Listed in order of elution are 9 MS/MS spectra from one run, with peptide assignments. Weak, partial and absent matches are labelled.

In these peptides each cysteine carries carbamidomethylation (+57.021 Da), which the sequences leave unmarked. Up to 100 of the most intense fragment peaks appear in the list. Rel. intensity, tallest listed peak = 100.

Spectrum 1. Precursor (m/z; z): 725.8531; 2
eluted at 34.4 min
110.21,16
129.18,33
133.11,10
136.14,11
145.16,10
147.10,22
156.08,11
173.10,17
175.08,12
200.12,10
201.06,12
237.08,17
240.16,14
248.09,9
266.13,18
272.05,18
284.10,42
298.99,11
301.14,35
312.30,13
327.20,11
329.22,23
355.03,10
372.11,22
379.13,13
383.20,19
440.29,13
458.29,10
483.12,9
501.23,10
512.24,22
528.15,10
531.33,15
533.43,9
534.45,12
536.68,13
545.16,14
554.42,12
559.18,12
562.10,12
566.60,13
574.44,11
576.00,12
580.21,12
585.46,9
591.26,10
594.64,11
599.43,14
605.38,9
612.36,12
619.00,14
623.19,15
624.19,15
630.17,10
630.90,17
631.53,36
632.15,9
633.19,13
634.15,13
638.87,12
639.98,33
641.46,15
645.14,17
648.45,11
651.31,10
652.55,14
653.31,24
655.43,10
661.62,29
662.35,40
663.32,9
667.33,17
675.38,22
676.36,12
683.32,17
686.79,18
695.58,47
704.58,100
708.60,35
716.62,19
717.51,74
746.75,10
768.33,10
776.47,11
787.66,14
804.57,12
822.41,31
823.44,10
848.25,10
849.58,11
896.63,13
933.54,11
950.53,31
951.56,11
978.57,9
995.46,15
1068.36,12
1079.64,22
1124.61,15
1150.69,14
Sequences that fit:
#1 (carb)-EQAEKFYEVHK: highly likely
Calculated mass: 1449.6888 Da | Precursor mass error: +1.9 ppm | Share of listed intensity explained: 26% | Bonds covered: 9 of 10 | Protein: Nucleoside diphosphate kinase (ndk, A9W4A4) | Organism: Methylorubrum extorquens | Neutral mass: 1449.692 Da
Matched peaks: 129.18 -> y(1)-H2O | 136.14 -> Imm-Y | 147.10 -> y(1) | 173.10 -> b(1) | 266.13 -> y(2)-H2O | 284.10 -> y(2) or b(2)-NH3 | 301.14 -> b(2) | 355.03 -> b(3)-NH3 | 372.11 -> b(3) | 383.20 -> y(3) | 483.12 -> b(4)-H2O | 501.23 -> b(4) | 512.24 -> y(4) | 639.98 -> y(10)++ | 675.38 -> y(5) | 676.36 -> y(5) isotope | 822.41 -> y(6) | 823.44 -> y(6) isotope | 950.53 -> y(7) | 951.56 -> y(7) isotope | 1068.36 -> b(8) | 1079.64 -> y(8)

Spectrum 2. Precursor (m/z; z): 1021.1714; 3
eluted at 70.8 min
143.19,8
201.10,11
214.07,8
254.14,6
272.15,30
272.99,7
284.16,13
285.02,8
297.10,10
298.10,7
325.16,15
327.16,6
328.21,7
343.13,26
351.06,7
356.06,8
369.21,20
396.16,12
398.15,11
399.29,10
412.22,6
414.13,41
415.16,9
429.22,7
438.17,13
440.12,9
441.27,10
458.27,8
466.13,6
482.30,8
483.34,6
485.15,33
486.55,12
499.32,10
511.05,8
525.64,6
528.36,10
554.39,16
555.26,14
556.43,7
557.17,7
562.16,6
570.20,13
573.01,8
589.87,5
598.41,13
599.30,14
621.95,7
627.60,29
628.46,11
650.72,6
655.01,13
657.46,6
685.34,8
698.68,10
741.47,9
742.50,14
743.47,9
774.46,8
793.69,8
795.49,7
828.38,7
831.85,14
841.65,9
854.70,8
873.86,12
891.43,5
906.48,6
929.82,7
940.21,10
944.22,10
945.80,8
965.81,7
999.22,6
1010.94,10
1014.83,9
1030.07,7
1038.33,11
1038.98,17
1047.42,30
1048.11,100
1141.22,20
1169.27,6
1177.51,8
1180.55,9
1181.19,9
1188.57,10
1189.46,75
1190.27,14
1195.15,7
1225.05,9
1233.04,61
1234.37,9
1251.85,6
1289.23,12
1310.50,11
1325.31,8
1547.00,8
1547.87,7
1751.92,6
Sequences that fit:
#1 AAEAAALSPWPGYTEPDYTQTVN(deam)GVAKPR: highly likely
Calculated mass: 3060.4829 Da | Precursor mass error: +3.1 ppm | Share of listed intensity explained: 36% | Bonds covered: 12 of 28 | Neutral mass: 3060.492 Da
Matched peaks: 143.19 -> b(2) | 272.15 -> y(2) or b(3) | 325.16 -> b(4)-H2O | 343.13 -> b(4) | 396.16 -> b(5)-H2O | 414.13 -> b(5) | 415.16 -> b(5) isotope | 485.15 -> b(6) | 598.41 -> b(7) | 627.60 -> y(6) | 628.46 -> y(6) isotope | 685.34 -> b(8) | 742.50 -> y(7) | 743.47 -> y(7) isotope | 841.65 -> y(8) | 945.80 -> b(18)++ | 999.22 -> y(18)++ | 1047.42 -> y(19)++ | 1189.46 -> y(21)++ | 1233.04 -> y(22)++ | 1289.23 -> y(23)++

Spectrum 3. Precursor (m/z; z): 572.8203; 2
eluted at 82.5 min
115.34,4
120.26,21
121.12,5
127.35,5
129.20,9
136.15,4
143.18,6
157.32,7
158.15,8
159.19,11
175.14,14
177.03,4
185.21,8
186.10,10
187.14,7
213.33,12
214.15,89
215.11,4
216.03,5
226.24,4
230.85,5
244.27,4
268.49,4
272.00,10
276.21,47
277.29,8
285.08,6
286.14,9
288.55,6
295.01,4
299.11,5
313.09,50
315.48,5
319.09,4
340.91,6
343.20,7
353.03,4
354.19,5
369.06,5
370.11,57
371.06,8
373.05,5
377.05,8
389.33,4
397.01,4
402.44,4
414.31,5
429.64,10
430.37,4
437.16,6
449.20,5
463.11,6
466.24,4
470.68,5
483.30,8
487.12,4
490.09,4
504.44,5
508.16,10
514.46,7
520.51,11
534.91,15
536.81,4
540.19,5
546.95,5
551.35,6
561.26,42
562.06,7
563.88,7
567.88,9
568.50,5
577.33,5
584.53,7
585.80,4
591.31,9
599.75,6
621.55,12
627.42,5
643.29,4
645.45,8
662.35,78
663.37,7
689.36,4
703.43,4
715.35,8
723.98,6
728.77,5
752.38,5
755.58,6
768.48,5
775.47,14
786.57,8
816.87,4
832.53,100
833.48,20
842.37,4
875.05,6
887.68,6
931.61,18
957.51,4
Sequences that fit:
#1 (carb)-GIVGITGIDTR: highly likely
Calculated mass: 1143.6248 Da | Precursor mass error: +1.1 ppm | Share of listed intensity explained: 53% | Bonds covered: 8 of 10 | Protein: Carbamoyl phosphate synthase small chain (carA, A0AAX3WGI1) | Organism: Methylorubrum extorquens | Neutral mass: 1143.626 Da
Matched peaks: 158.15 -> y(1)-NH3 | 175.14 -> y(1) | 186.10 -> a(2) | 214.15 -> b(2) | 276.21 -> y(2) | 313.09 -> b(3) | 370.11 -> b(4) | 371.06 -> b(4) isotope | 483.30 -> b(5) | 504.44 -> y(4) | 561.26 -> y(5) | 662.35 -> y(6) | 663.37 -> y(6) isotope | 775.47 -> y(7) | 832.53 -> y(8) | 833.48 -> y(8) isotope | 931.61 -> y(9)

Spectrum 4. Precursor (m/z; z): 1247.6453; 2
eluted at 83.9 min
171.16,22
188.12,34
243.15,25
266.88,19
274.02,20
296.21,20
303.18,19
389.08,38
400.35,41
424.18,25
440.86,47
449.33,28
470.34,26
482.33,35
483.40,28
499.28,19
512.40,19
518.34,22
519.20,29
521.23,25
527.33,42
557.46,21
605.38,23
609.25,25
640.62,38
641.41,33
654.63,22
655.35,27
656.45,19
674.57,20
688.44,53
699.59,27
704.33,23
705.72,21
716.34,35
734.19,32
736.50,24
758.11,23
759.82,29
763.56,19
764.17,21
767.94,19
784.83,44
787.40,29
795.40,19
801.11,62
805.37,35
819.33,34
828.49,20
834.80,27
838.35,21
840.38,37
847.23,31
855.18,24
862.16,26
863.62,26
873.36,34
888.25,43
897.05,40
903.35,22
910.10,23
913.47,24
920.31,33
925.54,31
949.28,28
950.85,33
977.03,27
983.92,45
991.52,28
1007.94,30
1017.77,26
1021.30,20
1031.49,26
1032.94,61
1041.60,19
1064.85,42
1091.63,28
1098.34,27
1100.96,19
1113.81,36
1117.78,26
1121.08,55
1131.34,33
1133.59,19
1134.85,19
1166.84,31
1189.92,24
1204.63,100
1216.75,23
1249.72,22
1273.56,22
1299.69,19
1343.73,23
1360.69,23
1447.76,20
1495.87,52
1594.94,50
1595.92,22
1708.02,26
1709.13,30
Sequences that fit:
#1 MEEQVAVIYAGVN(deam)GYLDKLPVGK: more likely than not
Neutral mass: 2493.276 Da
Matched peaks: 243.15 -> b(2)-H2O | 303.18 -> y(3) | 400.35 -> y(4) | 518.34 -> b(4) | 688.44 -> b(6) | 716.34 -> y(14)++ | 787.40 -> b(7) | 1032.94 -> y(9) | 1117.78 -> y(21)++ or b(10)-NH3 | 1134.85 -> b(10) | 1204.63 -> y(11) | 1343.73 -> y(13)-NH3 | 1360.69 -> y(13) | 1594.94 -> y(15) | 1595.92 -> y(15) isotope | 1708.02 -> y(16) | 1709.13 -> y(16) isotope

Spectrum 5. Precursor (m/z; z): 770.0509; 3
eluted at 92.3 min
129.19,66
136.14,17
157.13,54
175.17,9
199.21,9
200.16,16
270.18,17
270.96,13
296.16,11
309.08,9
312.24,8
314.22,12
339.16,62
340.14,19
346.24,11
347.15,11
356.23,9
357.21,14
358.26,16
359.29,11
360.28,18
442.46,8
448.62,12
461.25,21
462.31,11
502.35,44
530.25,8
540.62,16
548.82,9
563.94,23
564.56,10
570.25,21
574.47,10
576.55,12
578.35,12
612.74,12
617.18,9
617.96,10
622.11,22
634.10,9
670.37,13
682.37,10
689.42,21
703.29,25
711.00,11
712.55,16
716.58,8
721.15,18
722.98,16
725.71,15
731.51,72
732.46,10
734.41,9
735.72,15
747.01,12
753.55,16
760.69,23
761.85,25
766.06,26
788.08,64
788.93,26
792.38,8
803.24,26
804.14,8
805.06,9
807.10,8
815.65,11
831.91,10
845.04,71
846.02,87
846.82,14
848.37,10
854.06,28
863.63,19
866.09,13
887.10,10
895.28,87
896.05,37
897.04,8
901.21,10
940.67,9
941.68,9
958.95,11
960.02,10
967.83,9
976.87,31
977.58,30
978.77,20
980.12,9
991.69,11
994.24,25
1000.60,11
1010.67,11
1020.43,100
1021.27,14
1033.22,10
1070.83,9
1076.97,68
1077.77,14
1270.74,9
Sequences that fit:
#1 (carb)-ILSYVDIGRQEGAECLTGGAR: highly likely
Calculated mass: 2307.1277 Da | Precursor mass error: +1.4 ppm | Share of listed intensity explained: 37% | Bonds covered: 9 of 20 | Protein: Aldehyde dehydrogenase (aldA, A0A1S1P1Q5) | Organism: Methylorubrum extorquens | Neutral mass: 2307.131 Da
Matched peaks: 129.19 -> a(1) | 136.14 -> Imm-Y | 157.13 -> b(1) | 175.17 -> y(1) | 270.18 -> b(2) | 339.16 -> b(3)-H2O | 357.21 -> b(3) | 360.28 -> y(4) | 461.25 -> y(5) | 502.35 -> b(4)-H2O | 574.47 -> y(6) | 731.51 -> y(14)++ | 734.41 -> y(7) or b(6) | 788.08 -> y(15)++ or b(14)++ | 895.28 -> y(17)++ | 976.87 -> y(18)++ | 1020.43 -> y(19)++ | 1076.97 -> y(20)++

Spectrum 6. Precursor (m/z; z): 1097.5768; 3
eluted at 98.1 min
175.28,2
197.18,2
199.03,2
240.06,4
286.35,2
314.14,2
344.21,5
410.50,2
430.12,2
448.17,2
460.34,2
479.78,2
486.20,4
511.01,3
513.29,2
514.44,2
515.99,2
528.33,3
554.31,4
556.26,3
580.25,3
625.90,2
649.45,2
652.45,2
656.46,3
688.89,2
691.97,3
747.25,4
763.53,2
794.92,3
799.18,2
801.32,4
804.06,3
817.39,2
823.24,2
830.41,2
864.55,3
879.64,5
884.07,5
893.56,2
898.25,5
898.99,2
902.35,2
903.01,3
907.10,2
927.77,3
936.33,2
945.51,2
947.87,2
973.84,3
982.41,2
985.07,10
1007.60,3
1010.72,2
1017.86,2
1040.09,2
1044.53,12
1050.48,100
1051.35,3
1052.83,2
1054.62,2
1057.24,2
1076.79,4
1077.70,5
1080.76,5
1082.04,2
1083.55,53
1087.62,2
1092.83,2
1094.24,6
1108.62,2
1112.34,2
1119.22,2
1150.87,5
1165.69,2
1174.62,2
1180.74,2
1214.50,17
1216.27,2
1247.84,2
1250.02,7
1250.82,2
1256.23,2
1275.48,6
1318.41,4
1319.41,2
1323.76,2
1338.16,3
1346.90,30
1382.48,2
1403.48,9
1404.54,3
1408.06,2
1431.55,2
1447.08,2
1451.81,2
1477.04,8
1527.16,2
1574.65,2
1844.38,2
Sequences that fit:
#1 (carb)-VPVFIGHAEAVNVEFERPISPEQATEILR: more likely than not
Neutral mass: 3289.709 Da
Matched peaks: 240.06 -> b(2) | 486.20 -> b(4) | 656.46 -> b(6) | 864.55 -> b(8) | 985.07 -> y(26)+++ | 1007.60 -> y(17)++ | 1044.53 -> y(28)-H2O+++ | 1050.48 -> y(28)+++ | 1214.50 -> y(21)++ | 1318.41 -> y(23)++ | 1346.90 -> y(24)++ | 1403.48 -> y(25)++ | 1477.04 -> y(26)++

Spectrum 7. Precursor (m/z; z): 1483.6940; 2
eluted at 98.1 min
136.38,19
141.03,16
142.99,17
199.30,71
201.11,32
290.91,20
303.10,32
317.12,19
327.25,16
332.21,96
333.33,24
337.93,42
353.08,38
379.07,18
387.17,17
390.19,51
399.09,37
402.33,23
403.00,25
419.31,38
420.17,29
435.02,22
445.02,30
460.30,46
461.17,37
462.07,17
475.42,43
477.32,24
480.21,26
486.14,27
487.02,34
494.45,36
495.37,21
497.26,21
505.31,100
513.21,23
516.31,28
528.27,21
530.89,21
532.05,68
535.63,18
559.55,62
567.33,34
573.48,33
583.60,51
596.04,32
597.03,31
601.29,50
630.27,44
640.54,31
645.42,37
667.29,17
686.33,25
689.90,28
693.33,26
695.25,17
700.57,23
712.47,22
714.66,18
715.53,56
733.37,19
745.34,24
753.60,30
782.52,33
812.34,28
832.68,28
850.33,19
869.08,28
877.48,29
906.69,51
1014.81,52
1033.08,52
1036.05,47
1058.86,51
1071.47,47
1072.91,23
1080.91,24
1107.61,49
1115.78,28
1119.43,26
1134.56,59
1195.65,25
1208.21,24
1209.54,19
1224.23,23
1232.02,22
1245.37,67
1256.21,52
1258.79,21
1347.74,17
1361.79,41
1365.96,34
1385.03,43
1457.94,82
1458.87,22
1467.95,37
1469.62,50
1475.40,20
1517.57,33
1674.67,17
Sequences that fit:
#1 AEMEAIYSPSELEGLSDEALAEAGNNVR picked at isotope +1: highly likely
Calculated mass: 2964.3659 Da | Share of listed intensity explained: 15% | Bonds covered: 9 of 27 | Protein: DNA-directed RNA polymerase subunit beta (rpoB, A9W8N8) | Organism: Methylorubrum extorquens | Neutral mass: 2965.373 Da (M+1 peak)
Matched peaks: 136.38 -> Imm-Y | 201.11 -> b(2) | 332.21 -> b(3) | 532.05 -> b(5) | 559.55 -> y(5) | 630.27 -> y(6) | 645.42 -> b(6) | 877.48 -> b(8)-H2O | 1014.81 -> y(10) | 1036.05 -> y(20)++ | 1258.79 -> y(12)

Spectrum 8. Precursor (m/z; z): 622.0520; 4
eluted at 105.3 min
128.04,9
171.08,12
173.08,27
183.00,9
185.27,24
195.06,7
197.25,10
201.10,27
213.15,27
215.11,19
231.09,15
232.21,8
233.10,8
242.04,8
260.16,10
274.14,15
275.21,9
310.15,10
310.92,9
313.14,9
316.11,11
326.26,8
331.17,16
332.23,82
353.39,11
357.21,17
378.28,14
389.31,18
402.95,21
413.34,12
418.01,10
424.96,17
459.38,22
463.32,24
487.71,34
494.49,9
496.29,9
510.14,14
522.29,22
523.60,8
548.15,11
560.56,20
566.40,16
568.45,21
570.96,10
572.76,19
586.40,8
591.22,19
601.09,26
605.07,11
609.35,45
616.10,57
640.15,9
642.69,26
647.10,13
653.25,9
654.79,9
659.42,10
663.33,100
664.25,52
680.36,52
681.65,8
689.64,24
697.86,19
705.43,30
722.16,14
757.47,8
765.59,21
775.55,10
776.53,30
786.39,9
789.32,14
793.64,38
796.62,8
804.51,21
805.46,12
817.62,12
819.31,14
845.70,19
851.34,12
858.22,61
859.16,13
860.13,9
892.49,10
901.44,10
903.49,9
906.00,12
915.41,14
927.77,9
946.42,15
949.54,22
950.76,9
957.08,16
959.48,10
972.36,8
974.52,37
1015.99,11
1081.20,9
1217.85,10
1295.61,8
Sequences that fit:
#1 N(deam)GSADDPIGQSGIAHFLEHLMFK: almost certain
Calculated mass: 2484.1744 Da | Precursor mass error: +1.8 ppm | Share of listed intensity explained: 18% | Bonds covered: 8 of 22 | Neutral mass: 2484.179 Da
Matched peaks: 173.08 -> b(2) | 242.04 -> b(3)-H2O | 260.16 -> b(3) | 313.14 -> b(4)-H2O | 331.17 -> b(4) | 402.95 -> y(6)++ | 522.29 -> b(11)++ | 640.15 -> b(7)-H2O | 642.69 -> b(14)++ or y(17)+++ | 722.16 -> y(12)++ | 765.59 -> y(13)++ | 786.39 -> y(6)-H2O | 804.51 -> y(6) | 805.46 -> y(6) isotope | 858.22 -> y(15)++ | 974.52 -> b(19)++

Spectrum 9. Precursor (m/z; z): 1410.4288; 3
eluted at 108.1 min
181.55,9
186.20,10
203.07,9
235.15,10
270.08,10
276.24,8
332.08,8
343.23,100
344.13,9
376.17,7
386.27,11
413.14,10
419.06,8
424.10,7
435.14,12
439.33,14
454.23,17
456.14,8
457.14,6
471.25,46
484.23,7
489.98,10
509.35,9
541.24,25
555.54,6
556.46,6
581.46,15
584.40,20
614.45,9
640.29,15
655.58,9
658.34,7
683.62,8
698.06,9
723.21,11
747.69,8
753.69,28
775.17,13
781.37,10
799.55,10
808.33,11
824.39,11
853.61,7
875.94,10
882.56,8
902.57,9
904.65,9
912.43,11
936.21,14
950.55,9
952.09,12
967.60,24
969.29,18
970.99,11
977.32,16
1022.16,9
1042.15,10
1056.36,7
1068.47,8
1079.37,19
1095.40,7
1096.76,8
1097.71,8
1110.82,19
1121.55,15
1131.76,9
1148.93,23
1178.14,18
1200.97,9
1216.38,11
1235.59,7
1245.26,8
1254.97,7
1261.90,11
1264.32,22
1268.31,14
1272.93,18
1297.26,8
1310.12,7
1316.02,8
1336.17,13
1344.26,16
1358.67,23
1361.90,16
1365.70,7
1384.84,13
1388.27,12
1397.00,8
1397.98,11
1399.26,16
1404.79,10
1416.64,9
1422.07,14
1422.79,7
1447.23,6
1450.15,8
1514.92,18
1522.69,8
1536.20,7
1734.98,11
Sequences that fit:
#1 VAAPVYSHLVYDVVPGEEQVIESPDILIVEGLNVLQPAR picked at isotope +1: highly likely
Calculated mass: 4227.2467 Da | Share of listed intensity explained: 22% | Bonds covered: 9 of 38 | Protein: Pantothenate kinase (coaA, A0A1S1P4Z5) | Organism: Methylorubrum extorquens | Neutral mass: 4228.265 Da (M+1 peak)
Matched peaks: 343.23 -> y(3) | 413.14 -> b(8)++ | 454.23 -> y(4)-NH3 | 471.25 -> y(4) | 484.23 -> y(9)++ | 584.40 -> y(5) | 658.34 -> b(12)++ | 683.62 -> y(6) | 950.55 -> y(9)-NH3 | 967.60 -> y(9) | 1096.76 -> y(10) | 1514.92 -> y(28)++

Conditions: Organism: Methylorubrum extorquens PA1. Sample conditions: strain: PA1; material: bacterial cells. Digestion was done with trypsin. Setup: Orbitrap Fusion, HCD. Fragment m/z values are accurate only to about 0.5.